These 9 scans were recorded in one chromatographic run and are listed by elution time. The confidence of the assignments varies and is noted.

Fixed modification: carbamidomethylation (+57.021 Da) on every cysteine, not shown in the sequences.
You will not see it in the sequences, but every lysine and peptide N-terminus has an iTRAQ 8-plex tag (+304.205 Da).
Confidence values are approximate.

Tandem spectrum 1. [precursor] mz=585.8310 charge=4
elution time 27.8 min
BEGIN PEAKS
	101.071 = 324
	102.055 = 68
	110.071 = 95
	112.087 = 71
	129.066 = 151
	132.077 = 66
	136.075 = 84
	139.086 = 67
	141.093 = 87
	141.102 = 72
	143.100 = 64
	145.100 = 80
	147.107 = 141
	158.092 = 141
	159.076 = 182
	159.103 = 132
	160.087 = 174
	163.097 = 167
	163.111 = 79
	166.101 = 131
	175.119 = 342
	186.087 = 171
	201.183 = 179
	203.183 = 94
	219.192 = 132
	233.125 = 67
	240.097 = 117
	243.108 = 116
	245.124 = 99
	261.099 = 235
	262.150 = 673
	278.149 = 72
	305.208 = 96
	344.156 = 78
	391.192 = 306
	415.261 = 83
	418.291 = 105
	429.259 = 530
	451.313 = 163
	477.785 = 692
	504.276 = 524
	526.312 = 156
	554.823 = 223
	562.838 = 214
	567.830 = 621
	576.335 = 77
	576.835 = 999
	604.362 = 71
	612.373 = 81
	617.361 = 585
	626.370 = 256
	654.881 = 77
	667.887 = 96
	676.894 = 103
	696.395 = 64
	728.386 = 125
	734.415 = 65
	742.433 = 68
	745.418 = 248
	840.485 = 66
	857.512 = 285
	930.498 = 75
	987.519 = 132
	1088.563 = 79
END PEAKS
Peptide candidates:
#1 LRPGEPPTVTGGQQLLESR with an M+1 precursor | 99%
Mods: only the fixed ones | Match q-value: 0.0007
Fragment annotation:
  101.071 Imm-Q
  102.055 Imm-E
  112.087 Imm-R-NH3
  158.092 y1-NH3
  159.076 int TG
  175.119 y1
  186.087 int GQ
  243.108 int GGQ
  245.124 y2-NH3
  262.150 y2
  344.156 int TGGQ
  391.192 y3
  418.291 b1
  429.259 b5^2
  477.785 b6^2
  504.276 y4
  526.312 b7^2
  567.830 b8-H2O^2
  576.835 b8^2
  617.361 y5
  626.370 b9^2
  667.887 b10-H2O^2
  676.894 b10^2
  696.395 b11-H2O^2
  728.386 y6-NH3
  745.418 y6
  840.485 b5-NH3
  857.512 b5
  930.498 y8
  987.519 y9
  1088.563 y10

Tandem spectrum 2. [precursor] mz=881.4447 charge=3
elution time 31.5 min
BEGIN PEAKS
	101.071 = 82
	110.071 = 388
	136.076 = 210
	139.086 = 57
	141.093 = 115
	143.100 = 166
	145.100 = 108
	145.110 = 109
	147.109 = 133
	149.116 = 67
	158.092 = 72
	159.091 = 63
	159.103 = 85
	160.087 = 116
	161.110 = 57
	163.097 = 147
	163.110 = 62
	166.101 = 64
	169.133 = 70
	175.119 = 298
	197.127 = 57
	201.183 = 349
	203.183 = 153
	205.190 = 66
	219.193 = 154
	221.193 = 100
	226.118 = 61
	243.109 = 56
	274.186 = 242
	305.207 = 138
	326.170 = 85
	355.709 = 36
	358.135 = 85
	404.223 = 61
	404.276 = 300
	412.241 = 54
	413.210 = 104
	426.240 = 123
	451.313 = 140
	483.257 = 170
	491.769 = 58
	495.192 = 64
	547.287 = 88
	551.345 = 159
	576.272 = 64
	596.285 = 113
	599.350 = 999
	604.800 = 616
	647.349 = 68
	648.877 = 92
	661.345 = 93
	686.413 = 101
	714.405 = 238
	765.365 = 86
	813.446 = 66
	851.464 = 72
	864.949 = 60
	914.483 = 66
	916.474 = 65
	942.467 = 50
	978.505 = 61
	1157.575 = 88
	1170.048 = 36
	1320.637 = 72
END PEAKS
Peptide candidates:
#1 VFYHNQDIYSQEVDPVEVR with an M+1 precursor | 99%
Mods: only the fixed ones | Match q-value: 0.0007
Fragment annotation:
  101.071 Imm-Q
  110.071 Imm-H
  136.076 Imm-Y
  158.092 y1-NH3
  169.133 int PV-CO
  175.119 y1
  197.127 int PV
  243.109 int NQ
  274.186 y2
  326.170 int PVE
  358.135 int NQD
  404.276 b1
  426.240 b4^2
  483.257 b5^2
  495.192 int HNQD
  547.287 b6^2
  551.345 b2
  596.285 b7-NH3^2
  599.350 y5
  604.800 b7^2
  661.345 b8^2
  686.413 a3
  714.405 b3
  813.446 y7
  851.464 b4
  1157.575 y10
  1320.637 y11

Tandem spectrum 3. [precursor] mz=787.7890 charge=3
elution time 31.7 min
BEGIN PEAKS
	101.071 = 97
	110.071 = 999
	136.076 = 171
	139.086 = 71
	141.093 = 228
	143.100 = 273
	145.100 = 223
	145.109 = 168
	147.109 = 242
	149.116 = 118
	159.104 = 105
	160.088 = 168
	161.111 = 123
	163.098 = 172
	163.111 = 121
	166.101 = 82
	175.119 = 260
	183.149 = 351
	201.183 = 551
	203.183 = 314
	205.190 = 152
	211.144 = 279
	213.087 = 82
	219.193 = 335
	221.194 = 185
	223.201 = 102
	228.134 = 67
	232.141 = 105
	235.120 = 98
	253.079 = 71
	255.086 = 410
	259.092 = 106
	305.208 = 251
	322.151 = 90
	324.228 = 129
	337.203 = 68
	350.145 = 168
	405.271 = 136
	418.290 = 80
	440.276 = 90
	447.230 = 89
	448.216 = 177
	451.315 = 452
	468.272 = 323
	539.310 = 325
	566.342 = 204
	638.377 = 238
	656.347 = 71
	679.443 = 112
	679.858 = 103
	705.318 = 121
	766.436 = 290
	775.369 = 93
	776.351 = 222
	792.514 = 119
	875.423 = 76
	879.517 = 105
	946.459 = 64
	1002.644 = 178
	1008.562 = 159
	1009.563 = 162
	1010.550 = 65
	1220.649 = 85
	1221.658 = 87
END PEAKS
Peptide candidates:
#1 YAVQIEPDHPILIDK with an M+2 precursor | 99%
Mods: only the fixed ones | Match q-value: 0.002
Fragment annotation:
  101.071 Imm-Q
  110.071 Imm-H
  136.076 Imm-Y
  324.228 int PIL
  350.145 int PDH
  440.276 a1
  451.315 y1
  468.272 b1
  539.310 b2
  566.342 y2
  638.377 b3
  766.436 b4
  792.514 y4
  879.517 b5
  1002.644 y6
  1008.562 b6
  1009.563 b6 isotope
  1220.649 b8
  1221.658 b8 isotope

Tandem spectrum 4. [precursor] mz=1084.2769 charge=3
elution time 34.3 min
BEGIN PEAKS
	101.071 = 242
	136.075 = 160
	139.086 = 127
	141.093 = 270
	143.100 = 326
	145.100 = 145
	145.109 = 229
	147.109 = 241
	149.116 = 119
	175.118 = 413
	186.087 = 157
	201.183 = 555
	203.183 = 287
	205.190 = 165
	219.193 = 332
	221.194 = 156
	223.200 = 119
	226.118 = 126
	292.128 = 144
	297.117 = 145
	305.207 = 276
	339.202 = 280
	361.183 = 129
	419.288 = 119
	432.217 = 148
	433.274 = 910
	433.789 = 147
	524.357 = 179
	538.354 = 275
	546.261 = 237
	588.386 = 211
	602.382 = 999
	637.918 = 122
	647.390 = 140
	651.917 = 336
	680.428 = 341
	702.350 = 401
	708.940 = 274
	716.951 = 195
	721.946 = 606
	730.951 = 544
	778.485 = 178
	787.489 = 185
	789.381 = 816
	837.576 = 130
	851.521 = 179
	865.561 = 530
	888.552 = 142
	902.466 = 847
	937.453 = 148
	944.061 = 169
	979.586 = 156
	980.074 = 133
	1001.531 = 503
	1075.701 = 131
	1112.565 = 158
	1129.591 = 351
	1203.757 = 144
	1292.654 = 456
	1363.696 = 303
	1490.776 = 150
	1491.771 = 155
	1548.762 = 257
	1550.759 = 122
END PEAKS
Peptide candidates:
#1 QKPIQVGTIQGQAYQVISGVNAGER with an M+1 precursor | 99%
Mods: only the fixed ones | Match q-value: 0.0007
Fragment annotation:
  101.071 Imm-Q
  136.075 Imm-Y
  175.118 y1
  186.087 int QG
  292.128 int YQ
  339.202 int PIQ
  361.183 y3
  432.217 y4
  433.274 b1
  538.354 b4^2
  546.261 y5
  602.382 b5^2
  651.917 b6^2
  680.428 b7^2
  702.350 y7
  721.946 b8-H2O^2
  730.951 b8^2
  778.485 b9-H2O^2
  787.489 b9^2
  789.381 y8
  837.576 a2
  851.521 b10^2
  865.561 b2
  902.466 y9
  944.061 b12^2
  979.586 b13^2
  1001.531 y10
  1075.701 b4
  1112.565 y11-NH3
  1129.591 y11
  1203.757 b5
  1292.654 y12
  1363.696 y13
  1548.762 y15

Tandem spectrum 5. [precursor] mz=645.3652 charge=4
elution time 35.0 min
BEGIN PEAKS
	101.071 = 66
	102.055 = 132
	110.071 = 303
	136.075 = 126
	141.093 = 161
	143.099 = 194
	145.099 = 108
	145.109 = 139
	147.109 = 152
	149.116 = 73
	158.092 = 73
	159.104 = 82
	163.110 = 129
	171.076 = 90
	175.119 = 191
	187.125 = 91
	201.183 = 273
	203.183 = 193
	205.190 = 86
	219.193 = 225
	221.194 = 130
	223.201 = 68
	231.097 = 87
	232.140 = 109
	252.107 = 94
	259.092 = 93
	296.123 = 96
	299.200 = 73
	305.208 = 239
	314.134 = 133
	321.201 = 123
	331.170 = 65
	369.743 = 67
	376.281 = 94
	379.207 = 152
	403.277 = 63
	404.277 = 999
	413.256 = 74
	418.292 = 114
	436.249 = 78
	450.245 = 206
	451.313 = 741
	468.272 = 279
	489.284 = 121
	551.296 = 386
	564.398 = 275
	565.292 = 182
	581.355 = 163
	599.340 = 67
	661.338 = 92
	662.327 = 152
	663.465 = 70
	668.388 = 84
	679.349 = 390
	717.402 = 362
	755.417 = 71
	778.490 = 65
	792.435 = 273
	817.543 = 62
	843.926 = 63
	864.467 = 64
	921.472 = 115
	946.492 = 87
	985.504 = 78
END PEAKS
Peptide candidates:
#1 VPTDFAATSGIHNAIDVIK with an M+1 precursor | 80%
#2 VPTDFAATSGIHN[+0.9840]AIDVIK | 10%
The extra dalton could be deamidation or an isotope peak.
Fragment annotation (best match):
  110.071 Imm-H
  296.123 int PTD-H2O
  305.208 cleaved tag
  314.134 int PTD
  376.281 a1
  404.277 b1
  451.313 y1
  564.398 y2
  663.465 y3
  717.402 b4
  778.490 y4
  843.926 b14^2
  864.467 b5

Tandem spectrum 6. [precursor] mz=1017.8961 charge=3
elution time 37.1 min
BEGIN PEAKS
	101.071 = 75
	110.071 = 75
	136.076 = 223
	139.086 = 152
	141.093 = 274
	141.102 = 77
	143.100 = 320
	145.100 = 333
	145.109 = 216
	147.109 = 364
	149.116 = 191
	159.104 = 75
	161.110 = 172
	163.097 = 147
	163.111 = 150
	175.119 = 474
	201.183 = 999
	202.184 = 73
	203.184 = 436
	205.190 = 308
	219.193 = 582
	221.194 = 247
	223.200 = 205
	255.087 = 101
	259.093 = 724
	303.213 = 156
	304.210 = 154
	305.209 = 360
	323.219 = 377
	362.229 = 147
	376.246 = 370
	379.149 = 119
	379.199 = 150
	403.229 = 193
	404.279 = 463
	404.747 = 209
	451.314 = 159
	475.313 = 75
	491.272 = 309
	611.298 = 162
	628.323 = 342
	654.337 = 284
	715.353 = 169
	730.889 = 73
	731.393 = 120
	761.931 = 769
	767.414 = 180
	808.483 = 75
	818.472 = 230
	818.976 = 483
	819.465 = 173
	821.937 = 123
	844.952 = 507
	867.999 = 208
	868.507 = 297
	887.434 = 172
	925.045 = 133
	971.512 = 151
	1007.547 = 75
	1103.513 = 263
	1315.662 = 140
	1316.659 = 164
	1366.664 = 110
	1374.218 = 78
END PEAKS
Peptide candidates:
#1 VAEEKELDLVLVSETASPPVCR with an M+2 precursor | 99%
Mods: only the fixed ones | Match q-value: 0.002
Fragment annotation:
  175.119 y1
  305.209 cleaved tag
  404.279 b1
  475.313 b2
  611.298 y5-NH3
  628.323 y5
  715.353 y6
  761.931 b8^2
  818.472 b9^2
  818.976 b9^2 isotope
  867.999 b10^2
  868.507 b10^2 isotope
  887.434 y8
  1103.513 y10
  1315.662 y12
  1316.659 y12 isotope

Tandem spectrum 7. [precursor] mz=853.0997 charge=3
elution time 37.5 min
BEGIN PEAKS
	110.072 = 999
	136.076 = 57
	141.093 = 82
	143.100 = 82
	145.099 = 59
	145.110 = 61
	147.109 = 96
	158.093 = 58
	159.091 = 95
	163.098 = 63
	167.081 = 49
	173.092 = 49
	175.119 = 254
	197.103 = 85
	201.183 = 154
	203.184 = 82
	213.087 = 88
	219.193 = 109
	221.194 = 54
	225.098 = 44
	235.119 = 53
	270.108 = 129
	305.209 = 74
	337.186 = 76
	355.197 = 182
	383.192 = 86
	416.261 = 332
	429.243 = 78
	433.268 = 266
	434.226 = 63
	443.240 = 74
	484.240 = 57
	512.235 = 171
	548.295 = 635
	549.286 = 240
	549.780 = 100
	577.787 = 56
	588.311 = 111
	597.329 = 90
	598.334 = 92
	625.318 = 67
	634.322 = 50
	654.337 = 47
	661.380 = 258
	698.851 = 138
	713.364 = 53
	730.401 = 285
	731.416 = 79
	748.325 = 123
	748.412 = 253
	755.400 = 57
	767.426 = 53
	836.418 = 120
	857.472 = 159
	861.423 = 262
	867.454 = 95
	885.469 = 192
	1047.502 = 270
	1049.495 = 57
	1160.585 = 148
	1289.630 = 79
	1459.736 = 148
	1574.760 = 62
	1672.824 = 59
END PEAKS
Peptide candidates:
#1 QDISHPN[+0.9840]GLELWLCGDQIR with an M+1 precursor | 90%
Mods: deamidation on N7
Fragment annotation:
  110.072 Imm-H
  158.093 y1-NH3
  159.091 Imm-W
  175.119 y1
  197.103 int SH-CO
  213.087 int PN[+0.9840]
  225.098 int SH
  235.119 int HP
  270.108 int PN[+0.9840]G
  383.192 int PN[+0.9840]GL
  416.261 y3
  433.268 b1
  443.240 b5^2
  512.235 int PN[+0.9840]GLE
  548.295 b2
  549.286 b7^2
  577.787 b8^2
  588.311 y5
  625.318 b9-H2O^2
  634.322 b9^2
  661.380 b3
  698.851 b10^2
  730.401 b4-H2O
  748.412 b4
  755.400 b11^2
  836.418 y14^2
  857.472 a5
  861.423 y7
  867.454 b5-H2O
  885.469 b5
  1047.502 y8
  1160.585 y9
  1289.630 y10
  1459.736 y12
  1574.760 y13

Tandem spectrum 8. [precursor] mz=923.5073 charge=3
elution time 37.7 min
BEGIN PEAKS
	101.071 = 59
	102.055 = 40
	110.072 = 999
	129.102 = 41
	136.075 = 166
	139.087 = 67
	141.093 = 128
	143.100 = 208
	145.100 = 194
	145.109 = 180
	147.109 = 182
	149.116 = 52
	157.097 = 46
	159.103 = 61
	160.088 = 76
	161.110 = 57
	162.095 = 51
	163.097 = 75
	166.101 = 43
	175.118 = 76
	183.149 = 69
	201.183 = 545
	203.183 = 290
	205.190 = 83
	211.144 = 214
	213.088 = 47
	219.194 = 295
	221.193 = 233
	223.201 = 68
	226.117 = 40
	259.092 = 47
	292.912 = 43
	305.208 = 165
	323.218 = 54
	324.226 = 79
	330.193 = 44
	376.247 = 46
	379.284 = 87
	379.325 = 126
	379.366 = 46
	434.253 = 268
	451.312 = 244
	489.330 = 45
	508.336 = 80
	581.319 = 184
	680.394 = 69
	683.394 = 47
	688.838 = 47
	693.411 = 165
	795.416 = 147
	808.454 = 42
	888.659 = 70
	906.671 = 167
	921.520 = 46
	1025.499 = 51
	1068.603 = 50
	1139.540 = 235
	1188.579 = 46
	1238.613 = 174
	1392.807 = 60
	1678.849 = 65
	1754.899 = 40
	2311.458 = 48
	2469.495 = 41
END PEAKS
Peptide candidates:
#1 EFVDTENVHPLLFLDGQGK with an M+2 precursor | 99%
Mods: only the fixed ones | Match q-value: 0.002
Fragment annotation:
  101.071 Imm-Q
  102.055 Imm-E
  110.072 Imm-H
  305.208 cleaved tag
  324.226 int PLL
  434.253 b1
  451.312 y1
  508.336 y2
  581.319 b2
  680.394 b3
  693.411 y4
  795.416 b4
  808.454 y5
  921.520 y6
  1025.499 b6
  1068.603 y7
  1139.540 b7
  1238.613 b8

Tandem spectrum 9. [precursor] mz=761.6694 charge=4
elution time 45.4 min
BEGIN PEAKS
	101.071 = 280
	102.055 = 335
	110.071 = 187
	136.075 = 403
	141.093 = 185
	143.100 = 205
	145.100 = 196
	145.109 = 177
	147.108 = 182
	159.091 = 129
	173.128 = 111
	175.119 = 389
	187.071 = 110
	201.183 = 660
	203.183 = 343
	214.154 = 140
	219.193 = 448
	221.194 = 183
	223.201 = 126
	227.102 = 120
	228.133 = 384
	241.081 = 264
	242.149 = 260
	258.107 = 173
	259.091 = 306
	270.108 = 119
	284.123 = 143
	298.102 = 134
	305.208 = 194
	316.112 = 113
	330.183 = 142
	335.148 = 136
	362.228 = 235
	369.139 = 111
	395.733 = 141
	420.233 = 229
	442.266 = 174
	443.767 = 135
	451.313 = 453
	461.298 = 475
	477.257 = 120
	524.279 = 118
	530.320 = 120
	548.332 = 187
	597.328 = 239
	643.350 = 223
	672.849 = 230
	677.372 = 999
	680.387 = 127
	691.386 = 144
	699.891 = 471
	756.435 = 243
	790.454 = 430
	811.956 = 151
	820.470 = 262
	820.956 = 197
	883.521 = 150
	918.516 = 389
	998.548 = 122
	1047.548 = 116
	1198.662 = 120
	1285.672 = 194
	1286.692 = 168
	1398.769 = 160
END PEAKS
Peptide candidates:
#1 GVSELQEEGAVQILSSIDEFKR with an M+1 precursor | 95%
Mods: only the fixed ones | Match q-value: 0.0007
Fragment annotation:
  101.071 Imm-Q
  102.055 Imm-E
  175.119 y1
  228.133 int GAV
  258.107 int EGA
  298.102 int EEG-H2O
  305.208 cleaved tag
  316.112 int EEG
  362.228 b1
  442.266 y4^2
  461.298 b2
  530.320 b3-H2O
  548.332 b3
  643.350 y8^2
  677.372 b4
  691.386 y9-NH3^2
  699.891 y9^2
  756.435 y10^2
  790.454 b5
  811.956 y11-NH3^2
  820.470 y11^2
  883.521 y4
  918.516 b6
  998.548 y5
  1047.548 b7
  1198.662 y7
  1398.769 y9

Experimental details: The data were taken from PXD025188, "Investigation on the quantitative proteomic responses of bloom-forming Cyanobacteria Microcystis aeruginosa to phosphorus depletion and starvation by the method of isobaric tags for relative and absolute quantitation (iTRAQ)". The sample is from Microcystis aeruginosa. Experimental condition: strain: FACHB-905; material: cells; medium: BG-11 with varied phosphorus; time: 7 days; mixed conditions: phosphorus 5.4 mg/L (2 replicates), 0.054 mg/L (3 replicates), 0 mg/L (3 replicates); fraction: SCX fraction 10. The proteins were cleaved with trypsin. Measured on Q Exactive HF (HCD).